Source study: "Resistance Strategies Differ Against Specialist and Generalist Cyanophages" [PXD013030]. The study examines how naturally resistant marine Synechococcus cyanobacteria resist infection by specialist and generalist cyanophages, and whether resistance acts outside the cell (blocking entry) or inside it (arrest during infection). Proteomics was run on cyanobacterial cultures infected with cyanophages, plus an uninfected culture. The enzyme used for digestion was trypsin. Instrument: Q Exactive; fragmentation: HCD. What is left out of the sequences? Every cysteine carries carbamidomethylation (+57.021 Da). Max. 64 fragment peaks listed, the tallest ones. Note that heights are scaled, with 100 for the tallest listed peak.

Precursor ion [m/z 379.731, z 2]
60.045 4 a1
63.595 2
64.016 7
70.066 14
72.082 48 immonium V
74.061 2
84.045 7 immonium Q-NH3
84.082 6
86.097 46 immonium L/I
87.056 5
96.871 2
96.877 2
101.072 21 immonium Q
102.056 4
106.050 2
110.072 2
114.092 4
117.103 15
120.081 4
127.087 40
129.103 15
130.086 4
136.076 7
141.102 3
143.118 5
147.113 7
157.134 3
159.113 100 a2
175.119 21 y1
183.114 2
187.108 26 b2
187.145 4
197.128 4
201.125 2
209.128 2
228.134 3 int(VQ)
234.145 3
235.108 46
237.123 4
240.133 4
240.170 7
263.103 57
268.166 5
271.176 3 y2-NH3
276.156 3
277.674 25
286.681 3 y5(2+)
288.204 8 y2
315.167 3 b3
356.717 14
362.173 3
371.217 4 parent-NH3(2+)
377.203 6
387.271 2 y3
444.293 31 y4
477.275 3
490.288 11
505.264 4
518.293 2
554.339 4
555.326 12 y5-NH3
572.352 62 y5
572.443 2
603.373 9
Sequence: SVQGVLR
Confidence: very likely
Calculated mass: 757.4446 Da
Explained intensity: 52%
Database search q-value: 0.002
Order not fixed by the main ion series: S1-V2